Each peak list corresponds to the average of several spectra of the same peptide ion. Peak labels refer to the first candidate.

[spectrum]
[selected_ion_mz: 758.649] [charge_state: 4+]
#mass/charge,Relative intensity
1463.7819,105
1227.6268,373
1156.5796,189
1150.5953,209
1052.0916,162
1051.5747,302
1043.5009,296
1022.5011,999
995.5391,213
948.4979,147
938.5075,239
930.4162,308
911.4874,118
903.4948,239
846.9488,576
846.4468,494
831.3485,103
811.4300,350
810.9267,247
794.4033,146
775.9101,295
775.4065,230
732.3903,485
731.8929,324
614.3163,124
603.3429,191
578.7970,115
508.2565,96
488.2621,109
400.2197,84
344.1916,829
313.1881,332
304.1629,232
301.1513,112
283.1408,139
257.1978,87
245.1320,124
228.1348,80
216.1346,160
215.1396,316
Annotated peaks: y2 +ER at 304.1629; y6 at 794.4033; y8 +PM at 1022.5011; y9 +K at 1150.5953; y12^2 +PSK at 731.8929; y12^3 at 488.2621; y13^2 +S at 775.4065; y14^2 +A at 810.9267; y15^2 +A at 846.4468; y17^2 +AI at 938.5075; b3 +ATQ at 301.1513; b7 at 831.3485; b8 +V at 930.4162; b9 +I at 1043.5009; b10 +L at 1156.5796; b10^2 at 578.7970; b11 +A at 1227.6268; b11^2 at 614.3163; b3-H2O at 283.1408; internal-TL at 215.1396; internal-SK at 216.1346; internal-KK at 257.1978; internal-PSK at 313.1881; internal-SPSK at 400.2197; y12^2 iso1 at 732.3903; y13^2 iso1 at 775.9101; y14^2 iso1 at 811.4300; y15^2 iso1 at 846.9488
Best match: ATQMFDHVILAIAASPSKKPMFTLEER (confidence 99%)
Modified residues: none
Molecular formula: C136H219N35O39S2
Intensity explained: 75%
Bond coverage: 14 of 26
Protein match: Phosphopantetheine adenylyltransferase (coaD, P0A6I6)
Residues: 25-51
Organism: Escherichia coli

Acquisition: The sample was sourced from Escherichia coli. Fragment ions were generated by HCD.